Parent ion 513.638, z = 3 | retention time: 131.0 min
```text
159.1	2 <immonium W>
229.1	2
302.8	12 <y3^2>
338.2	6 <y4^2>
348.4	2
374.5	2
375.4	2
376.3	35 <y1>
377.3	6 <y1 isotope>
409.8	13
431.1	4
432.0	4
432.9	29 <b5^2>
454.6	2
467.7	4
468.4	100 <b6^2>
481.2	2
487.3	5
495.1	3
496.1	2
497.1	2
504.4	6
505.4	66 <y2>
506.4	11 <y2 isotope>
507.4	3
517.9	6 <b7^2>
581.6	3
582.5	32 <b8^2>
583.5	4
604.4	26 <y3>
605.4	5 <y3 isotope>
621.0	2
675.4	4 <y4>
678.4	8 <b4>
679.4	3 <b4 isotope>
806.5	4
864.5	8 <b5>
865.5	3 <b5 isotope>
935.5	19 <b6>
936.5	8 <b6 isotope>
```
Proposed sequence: (+229.16)-TALYWAVEK(+229.16) (very strong, 99%)
Modified residues: a TMT 6/10/11-plex tag on the N-terminus and a TMT 6/10/11-plex tag on K9 | Formula: C68[13C]8H117N13[15N]2O18 | Share of listed intensity explained: 85% | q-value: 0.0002 | Measured neutral mass: 1537.892 Da | Order not shown by the fragments: T1-Y4

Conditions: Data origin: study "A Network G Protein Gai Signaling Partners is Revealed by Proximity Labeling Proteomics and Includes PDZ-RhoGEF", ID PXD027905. The sample was obtained from Homo sapiens. Peptides were generated by digestion with trypsin. The instrument was Orbitrap Fusion, and the fragmentation method was CID. Low-resolution MS/MS; allow 0.5 m/z on fragment masses.